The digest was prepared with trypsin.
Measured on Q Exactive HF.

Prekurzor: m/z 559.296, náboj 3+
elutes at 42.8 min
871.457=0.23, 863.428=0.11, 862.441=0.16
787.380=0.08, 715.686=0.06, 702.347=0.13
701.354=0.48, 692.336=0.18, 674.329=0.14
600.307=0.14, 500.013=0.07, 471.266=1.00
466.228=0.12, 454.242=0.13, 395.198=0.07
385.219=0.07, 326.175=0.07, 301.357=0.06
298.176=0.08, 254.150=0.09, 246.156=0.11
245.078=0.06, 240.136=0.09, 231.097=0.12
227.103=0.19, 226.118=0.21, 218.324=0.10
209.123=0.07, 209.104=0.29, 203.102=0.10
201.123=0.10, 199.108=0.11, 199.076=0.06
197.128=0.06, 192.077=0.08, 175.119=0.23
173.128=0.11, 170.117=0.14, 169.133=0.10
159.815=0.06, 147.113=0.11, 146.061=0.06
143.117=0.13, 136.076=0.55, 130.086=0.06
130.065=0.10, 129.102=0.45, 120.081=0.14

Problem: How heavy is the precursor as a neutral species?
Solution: Evaluating 3 × (m/z − 1.00728) gives 1674.866 Da.

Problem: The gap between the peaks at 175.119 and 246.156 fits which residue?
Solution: Taking the difference yields 71.037, in agreement with alanine (A), residue mass 71.037.

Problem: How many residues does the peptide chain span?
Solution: A total of 16 residues.

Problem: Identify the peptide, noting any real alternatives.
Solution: AHPEVGTIGLTEPQAR
How sure: 99%

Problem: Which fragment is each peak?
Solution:
175.119	y1
246.156	y2
471.266	y4
600.307	y5
701.354	y6
871.457	y8
209.104	b2
692.336	b7
862.441	b9
454.242	y4-NH3
674.329	b7-H2O
199.108	PE-CO internal
203.102	TE-CO internal
226.118	PQ internal
227.103	PE internal
231.097	TE internal

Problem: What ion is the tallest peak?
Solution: m/z 471.266, ion y4, the last 4 residues (PQAR), charge 1+.

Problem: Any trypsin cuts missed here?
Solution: Missed sites: 0.

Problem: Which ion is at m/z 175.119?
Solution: m/z 175.119, ion y1, the last residue (R), charge 1+.